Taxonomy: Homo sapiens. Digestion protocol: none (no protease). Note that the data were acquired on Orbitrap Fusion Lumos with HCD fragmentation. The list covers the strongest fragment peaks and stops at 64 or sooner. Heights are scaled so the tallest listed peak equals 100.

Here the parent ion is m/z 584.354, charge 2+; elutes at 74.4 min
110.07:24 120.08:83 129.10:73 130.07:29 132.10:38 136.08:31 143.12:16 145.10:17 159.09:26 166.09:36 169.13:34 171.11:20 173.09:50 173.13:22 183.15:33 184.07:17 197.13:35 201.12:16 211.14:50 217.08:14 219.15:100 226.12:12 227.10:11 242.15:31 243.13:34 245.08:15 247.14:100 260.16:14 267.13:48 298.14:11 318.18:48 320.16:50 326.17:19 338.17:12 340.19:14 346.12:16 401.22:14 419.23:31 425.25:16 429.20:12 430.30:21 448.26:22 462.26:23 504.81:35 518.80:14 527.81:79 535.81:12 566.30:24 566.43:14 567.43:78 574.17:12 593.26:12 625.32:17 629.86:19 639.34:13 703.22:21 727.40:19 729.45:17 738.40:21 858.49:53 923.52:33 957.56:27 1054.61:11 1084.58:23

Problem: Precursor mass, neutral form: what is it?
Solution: By the relation M = (m/z − 1.00728) × 2, M is 1166.693 Da.

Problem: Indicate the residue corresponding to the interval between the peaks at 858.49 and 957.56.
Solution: A difference of 99.07 is observed; it matches valine (V), residue mass 99.07.

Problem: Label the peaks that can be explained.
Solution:
- y1, 132.10
- a2, 183.15
- b2, 211.14
- int(PVE), 326.17
- int(VEEA), 429.20
- y4, 430.30
- b9++, 462.26
- b10++, 518.80
- y10++, 527.81
- int(PVEEAV), 625.32
- b6, 639.34
- y7, 729.45
- b7, 738.40
- y8, 858.49
- b9, 923.52
- y9, 957.56
- y10, 1054.61

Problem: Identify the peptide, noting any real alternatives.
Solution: LPVEEAVKGIL
Estimated probability: 99%

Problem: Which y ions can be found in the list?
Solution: y1, y4, y7, y8, y9 and y10.

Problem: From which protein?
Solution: COP9 signalosome complex subunit 8 (COPS8, Q99627), residues 139 to 149.

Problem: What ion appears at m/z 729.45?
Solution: m/z 729.45: y7, the last 7 residues (EAVKGIL), charge 1+.

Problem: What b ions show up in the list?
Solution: b2, b6, b7, b9 and b10.